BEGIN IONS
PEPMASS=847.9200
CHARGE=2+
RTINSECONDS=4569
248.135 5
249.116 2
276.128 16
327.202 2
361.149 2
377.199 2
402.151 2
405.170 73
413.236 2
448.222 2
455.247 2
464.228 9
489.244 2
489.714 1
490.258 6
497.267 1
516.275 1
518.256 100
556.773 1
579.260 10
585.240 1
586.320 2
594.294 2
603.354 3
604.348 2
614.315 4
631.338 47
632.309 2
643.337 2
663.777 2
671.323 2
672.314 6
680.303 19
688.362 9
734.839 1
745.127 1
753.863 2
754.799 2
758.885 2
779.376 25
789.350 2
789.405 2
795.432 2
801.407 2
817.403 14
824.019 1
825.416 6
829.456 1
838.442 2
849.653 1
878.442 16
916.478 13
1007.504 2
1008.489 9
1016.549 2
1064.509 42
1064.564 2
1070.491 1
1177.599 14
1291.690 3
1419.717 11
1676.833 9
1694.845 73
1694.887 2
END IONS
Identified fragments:
y3: 377.199
y4: 464.228
y5: 579.260
y6: 680.303
y7: 779.376
y8: 878.442
y9: 1007.504
y10: 1064.509
y11: 1177.599
b2: 276.128
b3: 405.170
b4: 518.256
b5: 631.338
b6: 688.362
b7: 817.403
b8: 916.478
b13: 1419.717
a2: 248.135
a7: 789.405
p: 1694.845
internal ELLG: 413.236
Top candidate: [Carbamidomethyl]-FAELLGEVVTDSTEK
Estimated probability: 75%
Runners-up: anything else [25%]

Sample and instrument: The digesting enzyme was trypsin.